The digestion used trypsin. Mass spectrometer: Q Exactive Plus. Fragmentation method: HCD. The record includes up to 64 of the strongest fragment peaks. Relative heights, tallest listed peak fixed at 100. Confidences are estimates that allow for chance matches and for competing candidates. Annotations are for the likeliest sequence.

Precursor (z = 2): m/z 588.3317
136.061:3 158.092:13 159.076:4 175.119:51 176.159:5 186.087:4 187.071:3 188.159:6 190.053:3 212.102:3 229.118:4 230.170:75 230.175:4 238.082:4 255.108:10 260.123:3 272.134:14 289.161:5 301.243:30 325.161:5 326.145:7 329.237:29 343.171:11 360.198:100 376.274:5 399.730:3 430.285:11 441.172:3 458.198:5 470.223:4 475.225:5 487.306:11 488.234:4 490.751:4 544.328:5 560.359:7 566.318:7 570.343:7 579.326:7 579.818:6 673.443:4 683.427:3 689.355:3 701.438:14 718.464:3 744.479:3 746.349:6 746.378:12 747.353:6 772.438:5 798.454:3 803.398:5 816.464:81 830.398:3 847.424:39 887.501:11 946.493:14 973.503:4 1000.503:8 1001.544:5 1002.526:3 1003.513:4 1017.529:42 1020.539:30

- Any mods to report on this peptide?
  Yes. To report: a TMT 6/10/11-plex tag on the N-terminus.

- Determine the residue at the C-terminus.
  R, that is, arginine.

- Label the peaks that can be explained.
  y1 +R = 175.12 | y2 +N = 289.16 | y3 +A = 360.20 | y4 +D = 475.23 | y6 +TL = 689.36 | y7 +G = 746.38 | y8 +T = 847.42 | b1 +[TMT6plex]-V = 329.24 | b2 +T = 430.29 | b3 +G = 487.31 | b5 +TL = 701.44 | b6 +D = 816.46 | b7 +A = 887.50 | b8 +N = 1001.54 | y1-NH3 = 158.09 | y2-NH3 = 272.13 | y3-NH3 = 343.17 | y4-NH3 = 458.20 | y8-NH3 = 830.40 | b4-H2O = 570.34 | b5-H2O = 683.43 | b6-H2O = 798.45 | a1 = 301.24 | a5 = 673.44 | precursor-H2O(2+) = 579.33 | precursor-NH3(2+) = 579.82 | int(TG) = 159.08 | int(AN) = 186.09 | int(DA) = 187.07 | int(LD) = 229.12 | int(TGT) = 260.12 | cleaved tag = 230.17

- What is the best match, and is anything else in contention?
  * [TMT6plex]-VTGTLDANR [very high, 99%]

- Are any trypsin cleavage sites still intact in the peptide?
  None present.

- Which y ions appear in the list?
  y1, y2, y3, y4, y6, y7 and y8.

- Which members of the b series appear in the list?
  b1, b2, b3, b5, b6, b7 and b8.

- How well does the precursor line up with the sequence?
  That is an error of -1.7 ppm, since the calculated m/z is 588.3327.